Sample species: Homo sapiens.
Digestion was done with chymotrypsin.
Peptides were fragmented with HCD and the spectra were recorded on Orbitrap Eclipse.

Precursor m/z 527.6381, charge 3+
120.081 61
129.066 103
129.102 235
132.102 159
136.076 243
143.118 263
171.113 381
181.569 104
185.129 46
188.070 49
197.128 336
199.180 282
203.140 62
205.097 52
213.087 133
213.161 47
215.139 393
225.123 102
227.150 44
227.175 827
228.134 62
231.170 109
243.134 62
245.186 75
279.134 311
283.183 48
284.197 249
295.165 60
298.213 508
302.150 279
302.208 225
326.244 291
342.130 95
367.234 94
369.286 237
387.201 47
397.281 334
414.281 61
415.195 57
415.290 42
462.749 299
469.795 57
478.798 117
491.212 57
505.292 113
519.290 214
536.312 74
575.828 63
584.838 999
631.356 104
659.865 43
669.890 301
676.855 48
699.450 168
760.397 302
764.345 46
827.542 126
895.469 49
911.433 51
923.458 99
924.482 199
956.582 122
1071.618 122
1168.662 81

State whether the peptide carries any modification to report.
No modification to report.

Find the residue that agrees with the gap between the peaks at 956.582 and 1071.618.
Spacing 115.036 -> aspartate (D), residue mass 115.027.

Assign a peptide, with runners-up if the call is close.
EIGLPDEKGRLQIL
Reliability: confident
Other candidates: -

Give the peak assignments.
132.102 is y1, 215.139 is a2, 225.123 is b2-H2O, 227.175 is y2-H2O, 243.134 is b2, 245.186 is y2, 284.197 is IGL internal, 342.130 is PDE internal, 414.281 is y7++, 469.795 is y8-H2O++, 478.798 is y8++, 536.312 is y9++, 575.828 is y10-H2O++, 584.838 is y10++, 659.865 is b12-H2O++, 669.890 is y12++, 699.450 is y6, 827.542 is y7, 956.582 is y8, 1071.618 is y9, 1168.662 is y10

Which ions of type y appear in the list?
y1, y2, y6, y7, y8, y9, y10 and y12.

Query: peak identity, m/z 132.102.
mz=132.102; ion=y1; description=the last residue (L), charge 1+